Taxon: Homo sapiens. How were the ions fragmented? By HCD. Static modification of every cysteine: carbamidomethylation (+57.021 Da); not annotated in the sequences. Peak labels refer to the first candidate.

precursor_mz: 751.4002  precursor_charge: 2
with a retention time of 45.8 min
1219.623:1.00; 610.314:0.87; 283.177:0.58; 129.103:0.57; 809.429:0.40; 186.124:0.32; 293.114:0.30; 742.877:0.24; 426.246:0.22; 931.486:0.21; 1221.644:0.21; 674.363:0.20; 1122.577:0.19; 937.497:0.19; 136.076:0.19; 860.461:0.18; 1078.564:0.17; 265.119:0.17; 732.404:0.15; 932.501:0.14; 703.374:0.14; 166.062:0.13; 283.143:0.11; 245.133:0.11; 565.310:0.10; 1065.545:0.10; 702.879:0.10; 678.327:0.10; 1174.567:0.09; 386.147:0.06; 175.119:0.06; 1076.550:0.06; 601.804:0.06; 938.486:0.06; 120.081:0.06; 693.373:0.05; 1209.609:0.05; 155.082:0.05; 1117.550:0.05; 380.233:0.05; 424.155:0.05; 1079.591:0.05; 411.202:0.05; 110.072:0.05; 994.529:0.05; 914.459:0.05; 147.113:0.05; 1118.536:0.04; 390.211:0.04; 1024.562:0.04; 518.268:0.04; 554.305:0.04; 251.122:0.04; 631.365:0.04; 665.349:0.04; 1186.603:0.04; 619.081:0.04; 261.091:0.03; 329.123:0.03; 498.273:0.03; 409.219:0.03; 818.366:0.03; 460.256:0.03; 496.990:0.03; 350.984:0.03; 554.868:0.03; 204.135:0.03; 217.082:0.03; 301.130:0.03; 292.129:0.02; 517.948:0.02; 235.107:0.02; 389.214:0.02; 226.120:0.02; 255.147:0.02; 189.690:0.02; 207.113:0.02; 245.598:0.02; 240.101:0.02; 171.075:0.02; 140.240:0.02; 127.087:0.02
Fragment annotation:
175.119 → y1
426.246 → y4
554.305 → y6
809.429 → y9
937.497 → y10
1065.545 → y11
1122.577 → y12
1219.623 → y13
610.314 → y13²⁺
674.363 → y14²⁺
702.879 → y15²⁺
155.082 → b2
283.177 → b3
380.233 → b4
565.310 → b6
693.373 → b7
1076.550 → b12
255.147 → y2-NH3
409.219 → y4-NH3
601.804 → y13-NH3²⁺
665.349 → y14-H2O²⁺
127.087 → a2
742.877 → precursor-NH3²⁺
186.124 → int GK
226.120 → int GAP
283.143 → int PGQ
411.202 → int PGQQ
Candidates:
  PGKPGQQGPTGAPGPR, probability 0.99
Molecular formula: C64H104N22O20
Mass error: +4.1 ppm
Explained intensity: 55%
Bond coverage: 10 of 15
Source protein: Collagen alpha-1(X) chain (COL10A1, Q03692)
Location: 155-170
Taxon: Homo sapiens
Order not shown by the fragments: G8-T10, G11-A12, P13-P15